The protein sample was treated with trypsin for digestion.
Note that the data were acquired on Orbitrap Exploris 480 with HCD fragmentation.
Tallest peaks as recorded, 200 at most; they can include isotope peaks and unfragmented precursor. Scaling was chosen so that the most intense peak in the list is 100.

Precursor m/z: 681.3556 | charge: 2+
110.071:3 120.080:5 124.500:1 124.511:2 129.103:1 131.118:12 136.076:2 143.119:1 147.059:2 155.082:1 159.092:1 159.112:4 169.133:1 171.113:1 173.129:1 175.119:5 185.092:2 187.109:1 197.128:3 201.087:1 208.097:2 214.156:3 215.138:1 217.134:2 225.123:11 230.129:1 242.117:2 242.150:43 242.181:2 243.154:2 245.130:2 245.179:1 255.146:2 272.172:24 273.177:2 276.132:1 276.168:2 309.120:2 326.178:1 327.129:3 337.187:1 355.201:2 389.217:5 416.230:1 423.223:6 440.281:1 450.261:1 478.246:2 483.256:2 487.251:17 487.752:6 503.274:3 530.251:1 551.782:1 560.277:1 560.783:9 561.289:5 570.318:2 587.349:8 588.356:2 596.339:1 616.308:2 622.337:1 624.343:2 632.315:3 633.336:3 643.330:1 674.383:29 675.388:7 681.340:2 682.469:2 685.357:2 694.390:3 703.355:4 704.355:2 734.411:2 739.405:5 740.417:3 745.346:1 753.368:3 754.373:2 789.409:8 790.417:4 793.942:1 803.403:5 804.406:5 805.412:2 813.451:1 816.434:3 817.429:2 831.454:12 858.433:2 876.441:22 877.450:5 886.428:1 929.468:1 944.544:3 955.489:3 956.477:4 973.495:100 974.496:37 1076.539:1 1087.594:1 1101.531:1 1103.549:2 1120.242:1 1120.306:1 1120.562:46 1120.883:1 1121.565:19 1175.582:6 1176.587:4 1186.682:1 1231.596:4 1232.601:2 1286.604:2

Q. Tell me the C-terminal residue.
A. It is arginine (R).

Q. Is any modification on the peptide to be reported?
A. No.

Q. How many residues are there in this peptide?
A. Residues: 12.

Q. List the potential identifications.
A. LQFPSDSPTLTR
Conf.: very high

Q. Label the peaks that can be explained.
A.
m/z 120.080: imm F
m/z 175.119: y1
m/z 185.092: int. PS
m/z 197.128: int. TL-H2O
m/z 214.156: a2
m/z 215.138: int. TL
m/z 217.134: int. FP-CO
m/z 225.123: b2-NH3
m/z 242.150: b2
m/z 243.154: b2 isotope
m/z 245.130: int. FP
m/z 276.132: int. QF
m/z 276.168: y2
m/z 389.217: b3
m/z 478.246: y9-H2O^2+
m/z 487.251: y9^2+
m/z 487.752: y9^2+ isotope
m/z 551.782: y10-H2O^2+
m/z 560.783: y10^2+
m/z 561.289: y10^2+ isotope
m/z 570.318: y5-NH3
m/z 587.349: y5
m/z 588.356: y5 isotope
m/z 674.383: y6
m/z 675.388: y6 isotope
m/z 789.409: y7
m/z 790.417: y7 isotope
m/z 858.433: y8-H2O
m/z 876.441: y8
m/z 877.450: y8 isotope
m/z 955.489: y9-H2O
m/z 956.477: y9-NH3
m/z 973.495: y9
m/z 974.496: y9 isotope
m/z 1120.562: y10
m/z 1121.565: y10 isotope
m/z 1231.596: y11-NH3
m/z 1232.601: y11-NH3 isotope

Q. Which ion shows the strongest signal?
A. Ion: y9. m/z: 973.495. Corresponds to the last 9 residues (PSDSPTLTR), charge 1+.